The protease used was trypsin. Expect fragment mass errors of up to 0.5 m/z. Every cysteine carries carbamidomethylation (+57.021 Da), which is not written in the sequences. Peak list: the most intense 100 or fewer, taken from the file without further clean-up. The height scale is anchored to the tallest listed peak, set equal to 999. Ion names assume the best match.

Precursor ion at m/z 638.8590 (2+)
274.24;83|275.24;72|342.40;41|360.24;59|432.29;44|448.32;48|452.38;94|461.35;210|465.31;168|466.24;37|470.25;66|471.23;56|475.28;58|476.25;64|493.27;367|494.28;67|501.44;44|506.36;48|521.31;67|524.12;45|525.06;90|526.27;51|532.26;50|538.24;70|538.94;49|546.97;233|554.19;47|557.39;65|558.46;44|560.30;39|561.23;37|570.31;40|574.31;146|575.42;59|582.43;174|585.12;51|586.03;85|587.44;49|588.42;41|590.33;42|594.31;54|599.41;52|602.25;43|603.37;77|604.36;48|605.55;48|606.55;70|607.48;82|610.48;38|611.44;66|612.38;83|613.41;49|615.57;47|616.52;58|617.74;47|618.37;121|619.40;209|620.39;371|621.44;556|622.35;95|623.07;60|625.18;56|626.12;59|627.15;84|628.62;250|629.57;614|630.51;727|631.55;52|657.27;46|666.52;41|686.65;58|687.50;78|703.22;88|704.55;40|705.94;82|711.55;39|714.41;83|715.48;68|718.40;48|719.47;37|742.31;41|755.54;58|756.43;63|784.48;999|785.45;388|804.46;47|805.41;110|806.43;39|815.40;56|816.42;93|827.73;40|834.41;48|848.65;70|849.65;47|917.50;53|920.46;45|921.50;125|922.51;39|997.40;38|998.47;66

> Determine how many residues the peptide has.
12 residues in total.

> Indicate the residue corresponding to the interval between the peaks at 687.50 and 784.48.
Measured gap 96.98 versus residue mass 97.05: a match to proline (P).

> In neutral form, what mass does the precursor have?
1275.703 Da, from (m/z − 1.00728) × 2.

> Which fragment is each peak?
y3	360.24
y8-H2O++	452.38
y4 or y8++	461.35
a5	465.31
b5-H2O	475.28
b5-NH3	476.25
b5	493.27
b5 iso1	494.28
y10++	546.97
y5	574.31
y5 iso1	575.42
y11++	582.43
b6	590.33
parent-H2O++	629.57
y6	687.50
y7	784.48
y7 iso1	785.45
b8	816.42
b9	917.50
y8	921.50
y8 iso1	922.51

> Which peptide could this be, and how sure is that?
LAGNHPLLTGQR
Confidence: 0.99
Also possible: none in contention

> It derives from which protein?
H(+)-transporting two-sector ATPase (CGI_10014151, K1Q9V3), residues 240 to 251; number of other genes with the same peptide: 3.

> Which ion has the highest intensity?
m/z 784.48 represents y7, namely the last 7 residues (PLLTGQR), charge 1+.